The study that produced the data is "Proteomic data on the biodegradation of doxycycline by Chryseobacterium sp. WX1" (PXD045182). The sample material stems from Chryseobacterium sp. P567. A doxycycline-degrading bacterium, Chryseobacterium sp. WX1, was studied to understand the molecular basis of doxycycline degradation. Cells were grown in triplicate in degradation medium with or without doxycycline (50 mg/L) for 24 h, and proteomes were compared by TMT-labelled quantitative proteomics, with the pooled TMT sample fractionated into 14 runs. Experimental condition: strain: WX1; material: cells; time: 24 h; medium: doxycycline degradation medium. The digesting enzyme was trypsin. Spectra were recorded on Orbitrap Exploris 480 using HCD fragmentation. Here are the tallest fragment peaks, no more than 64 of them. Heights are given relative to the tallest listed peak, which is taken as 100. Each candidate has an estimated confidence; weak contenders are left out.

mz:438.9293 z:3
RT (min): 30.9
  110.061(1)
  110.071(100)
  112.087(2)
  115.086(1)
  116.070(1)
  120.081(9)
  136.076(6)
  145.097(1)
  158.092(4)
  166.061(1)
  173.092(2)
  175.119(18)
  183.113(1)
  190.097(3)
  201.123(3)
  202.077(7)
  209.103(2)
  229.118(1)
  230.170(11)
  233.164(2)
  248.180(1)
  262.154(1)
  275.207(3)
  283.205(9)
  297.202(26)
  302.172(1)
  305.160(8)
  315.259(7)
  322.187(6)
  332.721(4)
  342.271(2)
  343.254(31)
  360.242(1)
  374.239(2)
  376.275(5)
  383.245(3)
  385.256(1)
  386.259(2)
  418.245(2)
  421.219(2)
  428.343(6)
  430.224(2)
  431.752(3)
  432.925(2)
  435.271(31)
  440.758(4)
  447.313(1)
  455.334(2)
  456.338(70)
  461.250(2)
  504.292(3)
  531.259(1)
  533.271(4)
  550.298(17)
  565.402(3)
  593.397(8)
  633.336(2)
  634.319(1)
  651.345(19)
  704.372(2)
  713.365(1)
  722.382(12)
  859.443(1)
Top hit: (tmt)-IIHATN(deam)IFR (confidence 0.99)
Calculated monoisotopic mass: 1313.7659 Da
Mass error: +0.2 ppm
Matched intensity: 88%
Bond coverage: 8 of 8
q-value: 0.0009
Observed mass: 1313.766 Da
Residues the ladder does not order: none
Marked peaks: 110.071 is imm. H; 112.087 is imm. R-17; 120.081 is imm. F; 145.097 is internal AT-28; 158.092 is y1-17; 173.092 is internal AT; 175.119 is y1; 201.123 is internal N(deam)I-28; 209.103 is internal HA; 229.118 is internal N(deam)I; 230.170 is cleaved tag; 297.202 is b3^2; 305.160 is y2-17; 315.259 is a1; 322.187 is y2; 332.721 is b4^2; 343.254 is b1; 374.239 is b5-18^2; 383.245 is b5^2; 418.245 is y3-17; 421.219 is y7-18^2; 428.343 is a2; 430.224 is y7^2; 431.752 is b6-18^2; 432.925 is parent-18^3; 435.271 is y3; 440.758 is b6^2; 456.338 is b2; 533.271 is y4-17; 550.298 is y4; 565.402 is a3; 593.397 is b3; 633.336 is y5-18; 634.319 is y5-17; 651.345 is y5; 704.372 is y6-18; 722.382 is y6; 859.443 is y7